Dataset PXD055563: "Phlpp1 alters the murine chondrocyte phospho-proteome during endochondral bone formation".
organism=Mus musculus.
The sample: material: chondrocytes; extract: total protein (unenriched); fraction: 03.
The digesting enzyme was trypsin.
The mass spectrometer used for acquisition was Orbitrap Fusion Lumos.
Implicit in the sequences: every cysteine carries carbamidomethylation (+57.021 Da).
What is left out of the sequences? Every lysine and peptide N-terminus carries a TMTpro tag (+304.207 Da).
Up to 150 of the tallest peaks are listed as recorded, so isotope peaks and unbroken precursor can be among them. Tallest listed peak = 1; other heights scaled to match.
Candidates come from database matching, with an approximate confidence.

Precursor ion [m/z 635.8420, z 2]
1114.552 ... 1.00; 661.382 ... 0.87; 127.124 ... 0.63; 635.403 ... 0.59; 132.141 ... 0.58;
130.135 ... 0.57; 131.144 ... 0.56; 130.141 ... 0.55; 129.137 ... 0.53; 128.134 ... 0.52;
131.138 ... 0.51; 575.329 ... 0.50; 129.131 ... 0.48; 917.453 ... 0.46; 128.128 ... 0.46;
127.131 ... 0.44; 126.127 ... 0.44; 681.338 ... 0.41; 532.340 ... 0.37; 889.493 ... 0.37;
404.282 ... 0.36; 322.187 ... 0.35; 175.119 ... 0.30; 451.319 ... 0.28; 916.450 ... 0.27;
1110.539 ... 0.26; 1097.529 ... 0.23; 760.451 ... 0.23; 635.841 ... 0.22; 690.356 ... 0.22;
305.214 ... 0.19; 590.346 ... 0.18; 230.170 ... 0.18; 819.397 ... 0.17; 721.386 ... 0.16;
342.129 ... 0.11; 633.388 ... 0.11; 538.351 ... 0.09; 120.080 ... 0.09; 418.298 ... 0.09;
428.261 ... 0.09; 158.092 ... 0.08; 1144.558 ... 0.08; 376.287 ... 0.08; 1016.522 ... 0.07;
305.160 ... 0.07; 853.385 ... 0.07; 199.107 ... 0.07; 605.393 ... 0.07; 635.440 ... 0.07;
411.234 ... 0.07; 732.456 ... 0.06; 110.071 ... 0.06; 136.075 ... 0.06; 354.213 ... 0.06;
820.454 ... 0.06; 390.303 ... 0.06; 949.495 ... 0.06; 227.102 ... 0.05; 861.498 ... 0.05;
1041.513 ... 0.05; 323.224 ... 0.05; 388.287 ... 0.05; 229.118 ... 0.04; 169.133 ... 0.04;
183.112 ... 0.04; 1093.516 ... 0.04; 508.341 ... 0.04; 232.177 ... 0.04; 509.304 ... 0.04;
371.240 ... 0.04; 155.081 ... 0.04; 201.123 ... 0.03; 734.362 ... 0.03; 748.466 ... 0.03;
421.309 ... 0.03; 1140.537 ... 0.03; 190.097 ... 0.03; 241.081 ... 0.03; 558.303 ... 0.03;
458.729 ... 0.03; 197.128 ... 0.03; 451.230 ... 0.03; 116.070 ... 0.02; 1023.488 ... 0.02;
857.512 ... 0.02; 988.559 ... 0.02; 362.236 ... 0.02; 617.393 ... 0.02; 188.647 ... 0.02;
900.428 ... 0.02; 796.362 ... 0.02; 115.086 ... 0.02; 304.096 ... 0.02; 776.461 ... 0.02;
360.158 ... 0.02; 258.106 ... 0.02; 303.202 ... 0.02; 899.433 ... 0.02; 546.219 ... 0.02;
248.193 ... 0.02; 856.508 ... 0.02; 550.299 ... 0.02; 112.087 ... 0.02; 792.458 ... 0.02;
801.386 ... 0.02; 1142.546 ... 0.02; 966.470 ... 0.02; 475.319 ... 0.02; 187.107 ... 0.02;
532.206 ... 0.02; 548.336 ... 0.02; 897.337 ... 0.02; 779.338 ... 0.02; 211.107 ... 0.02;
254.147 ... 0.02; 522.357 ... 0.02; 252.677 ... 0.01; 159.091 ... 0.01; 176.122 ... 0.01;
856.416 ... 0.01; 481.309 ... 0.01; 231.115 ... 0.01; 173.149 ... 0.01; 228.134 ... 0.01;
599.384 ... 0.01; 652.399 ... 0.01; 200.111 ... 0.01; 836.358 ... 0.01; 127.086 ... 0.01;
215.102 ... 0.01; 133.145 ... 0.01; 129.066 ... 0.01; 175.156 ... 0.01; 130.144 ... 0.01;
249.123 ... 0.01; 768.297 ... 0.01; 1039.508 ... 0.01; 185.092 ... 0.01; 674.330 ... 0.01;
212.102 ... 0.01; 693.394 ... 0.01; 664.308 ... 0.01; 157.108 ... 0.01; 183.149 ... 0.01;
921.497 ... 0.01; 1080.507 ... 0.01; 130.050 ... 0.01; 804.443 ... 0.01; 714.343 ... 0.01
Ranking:
* IGDMVEFR - almost certain
Mods: only the fixed ones | Precursor mass error: -1.4 ppm | Matched intensity: 49% | Cleavages seen: 7 of 7 | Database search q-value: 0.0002 | Species: Mus musculus | Measured neutral mass: 1269.669 Da
Ion assignments:
127.124: reporter
132.141: reporter
130.135: reporter
131.144: reporter
130.141: reporter
129.137: reporter
128.134: reporter
131.138: reporter
129.131: reporter
128.128: reporter
127.131: reporter
126.127: reporter
681.338: y(5)
322.187: y(2)
175.119: y(1)
635.841: parent++
305.214: whole tag
590.346: b(3)
721.386: b(4)
120.080: immonium F
418.298: b(1)
158.092: y(1)-NH3
305.160: y(2)-NH3
853.385: y(7)
820.454: b(5)
390.303: a(1)
949.495: b(6)
451.230: y(3)
796.362: y(6)
550.299: y(4)
112.087: immonium R-NH3
792.458: a(5)
475.319: b(2)
779.338: y(6)-NH3
176.122: y(1) isotope
836.358: y(7)-NH3
133.145: reporter
130.144: reporter
693.394: a(4)
664.308: y(5)-NH3
157.108: y(1)-H2O
921.497: a(6)